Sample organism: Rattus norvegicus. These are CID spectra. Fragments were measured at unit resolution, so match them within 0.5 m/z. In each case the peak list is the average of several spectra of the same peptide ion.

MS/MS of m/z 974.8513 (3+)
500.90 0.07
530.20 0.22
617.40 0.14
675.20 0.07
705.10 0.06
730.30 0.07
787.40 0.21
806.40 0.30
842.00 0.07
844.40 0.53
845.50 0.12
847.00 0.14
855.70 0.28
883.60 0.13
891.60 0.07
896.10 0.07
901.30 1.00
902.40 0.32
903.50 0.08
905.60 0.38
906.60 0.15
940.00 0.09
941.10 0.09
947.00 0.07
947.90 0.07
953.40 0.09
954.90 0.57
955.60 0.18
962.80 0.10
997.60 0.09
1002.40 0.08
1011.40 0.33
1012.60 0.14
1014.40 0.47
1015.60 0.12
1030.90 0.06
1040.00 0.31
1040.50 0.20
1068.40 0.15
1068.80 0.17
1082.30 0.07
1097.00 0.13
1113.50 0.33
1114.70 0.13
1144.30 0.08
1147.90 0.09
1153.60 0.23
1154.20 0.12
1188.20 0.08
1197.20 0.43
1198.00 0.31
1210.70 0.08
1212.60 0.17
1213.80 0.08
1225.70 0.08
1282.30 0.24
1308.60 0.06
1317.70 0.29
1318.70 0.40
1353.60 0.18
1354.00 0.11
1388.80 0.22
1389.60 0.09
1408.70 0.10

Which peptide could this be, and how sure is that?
{"[Acetyl]-TDLEKPNLAGHMFDVVVIGGGISGLAAAK": "almost certain, 98%"}

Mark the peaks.
530.20 (y6), 675.20 (b12^2), 730.30 (y8), 787.40 (y9), 806.40 (b14^2), 844.40 (y10), 845.50 (y10 isotope), 847.00 (b15-H2O^2), 855.70 (b15^2), 901.30 (y11), 902.40 (y11 isotope), 905.60 (b16^2), 953.40 (b8), 954.90 (b17^2), 1002.40 (b18-H2O^2), 1011.40 (b18^2), 1014.40 (y12), 1015.60 (y12 isotope), 1030.90 (b19-H2O^2), 1040.00 (b19^2), 1068.80 (b20^2), 1097.00 (b21^2), 1113.50 (y13), 1114.70 (y13 isotope), 1147.90 (y24^2), 1153.60 (b22^2), 1188.20 (b23-H2O^2), 1197.20 (b23^2), 1212.60 (y14), 1225.70 (b24^2), 1282.30 (b25^2), 1308.60 (b26-H2O^2), 1317.70 (b26^2), 1353.60 (b27^2), 1388.80 (b28^2), 1408.70 (y16-H2O)

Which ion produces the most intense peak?
m/z 901.30, ion y11, the last 11 residues (GGGISGLAAAK), charge 1+.

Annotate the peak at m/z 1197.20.
What appears at m/z 1197.20 is b23^2, namely the first 23 residues (TDLEKPNLAGHMFDVVVIGGGIS), charge 2+.

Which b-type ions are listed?
b8, b12, b14, b15, b16, b17, b18, b19, b20, b21, b22, b23, b24, b25, b26, b27 and b28.

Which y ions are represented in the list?
y6, y8, y9, y10, y11, y12, y13, y14 and y24.